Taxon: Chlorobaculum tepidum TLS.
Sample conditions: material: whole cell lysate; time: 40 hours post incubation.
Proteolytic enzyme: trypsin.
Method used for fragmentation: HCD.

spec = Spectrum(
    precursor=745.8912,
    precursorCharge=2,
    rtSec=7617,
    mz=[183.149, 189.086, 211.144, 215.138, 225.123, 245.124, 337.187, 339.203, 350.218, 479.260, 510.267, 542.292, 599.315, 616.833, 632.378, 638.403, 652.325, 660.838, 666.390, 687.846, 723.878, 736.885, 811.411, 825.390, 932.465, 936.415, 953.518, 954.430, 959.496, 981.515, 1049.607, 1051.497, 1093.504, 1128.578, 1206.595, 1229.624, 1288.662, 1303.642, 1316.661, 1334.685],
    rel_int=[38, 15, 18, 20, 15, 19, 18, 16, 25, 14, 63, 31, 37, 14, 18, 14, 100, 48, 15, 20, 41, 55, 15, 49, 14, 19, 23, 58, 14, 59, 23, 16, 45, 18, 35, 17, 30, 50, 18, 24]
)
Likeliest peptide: VAPLREWEFTSR
Certainty: 99%
Mods: none
Chemical formula: C68H103N19O19
Calculated monoisotopic mass: 1489.7678 Da
Error: +0.1 ppm
Bonds covered: 7 of 11
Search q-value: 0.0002
Source protein: Argininosuccinate synthase (argG, Q8KDE0)
Residues: 143-154
Organism: Chlorobaculum tepidum
Residues the ladder does not order: V1-A2, P3-R5, W7-E8
Fragment ions: 510.267 [y4] | 825.390 [y6] | 954.430 [y7] | 660.838 [y10 2+] | 666.390 [b6] | 981.515 [b8] | 1128.578 [b9] | 1229.624 [b10] | 1316.661 [b11] | 245.124 [y2-NH3] | 936.415 [y7-H2O] | 1093.504 [y8-NH3] | 1206.595 [y9-NH3] | 1303.642 [y10-NH3] | 652.325 [y10-NH3 2+] | 687.846 [y11-NH3 2+] | 953.518 [a8] | 1288.662 [a11] | 736.885 [parent-H2O 2+] | 183.149 [PL-CO internal] | 189.086 [TS internal] | 211.144 [PL internal] | 811.411 [PLREWE internal]